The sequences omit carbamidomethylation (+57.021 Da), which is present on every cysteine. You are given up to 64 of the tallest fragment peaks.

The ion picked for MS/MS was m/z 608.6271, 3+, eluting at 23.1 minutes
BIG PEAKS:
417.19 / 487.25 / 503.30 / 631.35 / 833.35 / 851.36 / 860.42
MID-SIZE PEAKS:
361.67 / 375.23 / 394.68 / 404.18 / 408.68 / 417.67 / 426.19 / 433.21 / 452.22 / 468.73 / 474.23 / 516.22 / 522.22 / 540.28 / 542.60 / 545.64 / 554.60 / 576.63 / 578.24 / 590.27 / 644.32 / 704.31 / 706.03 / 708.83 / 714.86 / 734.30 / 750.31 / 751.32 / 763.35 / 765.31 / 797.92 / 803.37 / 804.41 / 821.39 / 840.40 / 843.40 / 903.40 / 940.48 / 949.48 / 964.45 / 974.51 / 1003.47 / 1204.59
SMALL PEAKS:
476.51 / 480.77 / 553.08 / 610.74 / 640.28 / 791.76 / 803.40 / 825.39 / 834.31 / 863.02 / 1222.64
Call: QYSHSFTIGGDQQTVR
Est. probability: 99%
Elemental formula: C78H118N24O27; Calculated mass: 1822.8598 Da; Precursor mass error: -0.2 ppm; Intensity explained: 50%; Bond coverage: 9 of 15; Source protein: Outer membrane lipoprotein-related protein (BruAb1_0625, Q57ED4); Residues: 131-146; Order not shown by the fragments: Q1-H4, S5-F6, G10-D11, T14-V15
Fragment ions:
375.23 y3
417.67 b7-NH3(2+)
426.19 b7(2+)
474.23 b8-NH3(2+)
487.25 y9(2+)
503.30 y4
516.22 b4
631.35 y5
750.31 b6
803.40 y7
825.39 b15(2+)
833.35 b7-H2O
843.40 y8-NH3
851.36 b7
860.42 y8
964.45 b8
1003.47 b9-H2O
1204.59 y11-NH3

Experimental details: Material from Brucella abortus was analysed. Recorded for this sample: material: cell lysate; extract: Strep-tag affinity pull-down of MpcA (MagStrep XT beads). Digestion protease: trypsin. The experiment used timsTOF Pro as its mass spectrometer.